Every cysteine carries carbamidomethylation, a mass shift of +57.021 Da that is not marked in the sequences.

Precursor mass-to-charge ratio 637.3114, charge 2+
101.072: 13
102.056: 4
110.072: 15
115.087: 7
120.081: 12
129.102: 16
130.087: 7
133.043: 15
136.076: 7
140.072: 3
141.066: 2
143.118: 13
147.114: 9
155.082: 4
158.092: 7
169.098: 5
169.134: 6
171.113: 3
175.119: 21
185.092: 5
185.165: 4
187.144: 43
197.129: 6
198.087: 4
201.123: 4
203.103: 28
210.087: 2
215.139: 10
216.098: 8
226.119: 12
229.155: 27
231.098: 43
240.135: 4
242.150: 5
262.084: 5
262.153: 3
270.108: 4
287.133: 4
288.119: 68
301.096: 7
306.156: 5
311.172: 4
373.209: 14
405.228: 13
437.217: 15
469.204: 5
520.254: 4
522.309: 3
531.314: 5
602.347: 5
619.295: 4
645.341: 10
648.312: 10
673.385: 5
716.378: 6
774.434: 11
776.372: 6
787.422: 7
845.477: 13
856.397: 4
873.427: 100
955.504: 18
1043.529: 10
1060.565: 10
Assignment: TEGIPQQDMVR (99%)
Formula: C52H88N16O19S; Monoisotopic mass: 1272.6132 Da; Error: -3.9 ppm; Protein's organism: Homo sapiens; Neutral mass: 1272.608 Da; Order not fixed by the main ion series: T1-E2, M9-V10
Explained peaks: [(175.119, "y1"), (405.228, "y3"), (520.254, "y4"), (648.312, "y5"), (776.372, "y6"), (873.427, "y7"), (437.217, "y7++"), (1043.529, "y9"), (231.098, "b2"), (288.119, "b3"), (158.092, "y1-NH3"), (856.397, "y7-NH3"), (270.108, "b3-H2O"), (203.103, "a2"), (143.118, "int(GI-CO)"), (171.113, "int(GI)"), (226.119, "int(PQ)"), (469.204, "int(PQQD)"), (101.072, "immonium Q"), (102.056, "immonium E")]

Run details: Sample origin: Homo sapiens. Experimental condition: material: colon mucosa biopsy (sigmoid); clinical group: healthy control; method: nanoLC C18, Q Exactive Plus, positive DDA, label-free. Peptides were fragmented with HCD.